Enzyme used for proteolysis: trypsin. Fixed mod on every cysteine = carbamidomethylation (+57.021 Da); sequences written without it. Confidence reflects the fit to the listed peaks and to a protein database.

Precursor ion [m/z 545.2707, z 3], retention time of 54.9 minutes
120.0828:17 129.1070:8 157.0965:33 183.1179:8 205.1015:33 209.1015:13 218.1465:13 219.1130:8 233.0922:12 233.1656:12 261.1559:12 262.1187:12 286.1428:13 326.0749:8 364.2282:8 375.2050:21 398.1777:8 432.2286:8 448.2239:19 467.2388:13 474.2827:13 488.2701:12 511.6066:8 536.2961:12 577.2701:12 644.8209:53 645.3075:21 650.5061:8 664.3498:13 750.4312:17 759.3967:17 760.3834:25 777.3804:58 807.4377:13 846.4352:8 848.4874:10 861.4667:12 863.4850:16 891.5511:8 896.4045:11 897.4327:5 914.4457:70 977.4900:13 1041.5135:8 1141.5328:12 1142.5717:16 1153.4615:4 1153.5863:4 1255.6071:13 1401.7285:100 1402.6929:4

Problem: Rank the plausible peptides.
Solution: TMLFNIHSLEWDK, 99%

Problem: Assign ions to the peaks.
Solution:
y3: 448.2239
y4: 577.2701
y6: 777.3804
y7: 914.4457
y10++: 644.8209
y11: 1401.7285
b2: 233.0922
y7-NH3: 897.4327
a2: 205.1015
internal-FN: 262.1187
internal-LFN: 375.2050
imm. F: 120.0828

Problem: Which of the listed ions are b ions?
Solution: b2.

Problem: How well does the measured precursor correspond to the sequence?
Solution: Compared with the calculated m/z (545.2729), the error amounts to -4.1 ppm.

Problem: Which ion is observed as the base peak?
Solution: The peak at m/z 1401.7285 is the ion y11, which here means the last 11 residues (LFNIHSLEWDK), charge 1+.